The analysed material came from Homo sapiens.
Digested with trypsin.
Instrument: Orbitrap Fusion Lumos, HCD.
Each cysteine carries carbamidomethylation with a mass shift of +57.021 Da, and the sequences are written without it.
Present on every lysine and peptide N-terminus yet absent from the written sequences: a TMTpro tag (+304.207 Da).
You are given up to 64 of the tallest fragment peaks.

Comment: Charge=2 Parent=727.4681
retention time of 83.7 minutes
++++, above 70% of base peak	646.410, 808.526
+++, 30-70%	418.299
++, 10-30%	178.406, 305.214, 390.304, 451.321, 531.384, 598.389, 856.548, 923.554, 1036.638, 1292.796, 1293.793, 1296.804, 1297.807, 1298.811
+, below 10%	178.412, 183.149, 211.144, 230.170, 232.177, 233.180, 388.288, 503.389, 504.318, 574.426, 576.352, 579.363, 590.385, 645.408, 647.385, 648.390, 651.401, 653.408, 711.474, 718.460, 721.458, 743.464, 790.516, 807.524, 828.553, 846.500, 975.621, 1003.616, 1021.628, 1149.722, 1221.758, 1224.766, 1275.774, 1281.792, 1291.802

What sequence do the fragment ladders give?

Precursor m/z 727.4681, charge 2+, neutral mass 1452.922 Da.

y ions read from the C-terminal end; the starting point is water plus a proton (19.018):
y1 451.321: +432.303 = K(+304.21)
y2 598.389: +147.068 = F
y3 711.474: +113.085 = L/I
y4 808.526: +97.052 = P
y5 923.554: +115.028 = D
y6 1036.638: +113.084 = L/I
From the final y ion to the full peptide (MH+): 417.29 = L/I with the terminal +304.21

Series: b; read from: N-terminus; start: a proton (1.007):
b1 418.299: +417.292 = L/I with the terminal +304.21
b2 531.384: +113.085 = L/I
b3 646.410: +115.026 = D
b4 743.464: +97.054 = P
b5 856.548: +113.084 = L/I
b6 1003.616: +147.068 = F
Subtracting water and the last b ion from MH+: 432.30 = K(+304.21)

The matching sequence is ILDPIFK, which has a calculated mass of 1452.920 Da. Note that the steps do not separate L from I.

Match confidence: 0.99
Peaks accounted for:
internal PI-CO 183.149
internal PI 211.144
tag ion 305.214
a(1) 390.304
b(1) 418.299
y(1) 451.321
a(2) 503.389
b(2) 531.384
y(2) 598.389
b(3) 646.410
y(3) 711.474
precursor-H2O 2+ 718.460
b(4) 743.464
y(4)-H2O 790.516
y(4) 808.526
a(5) 828.553
b(5) 856.548
y(5) 923.554
a(6) 975.621
b(6) 1003.616
y(6) 1036.638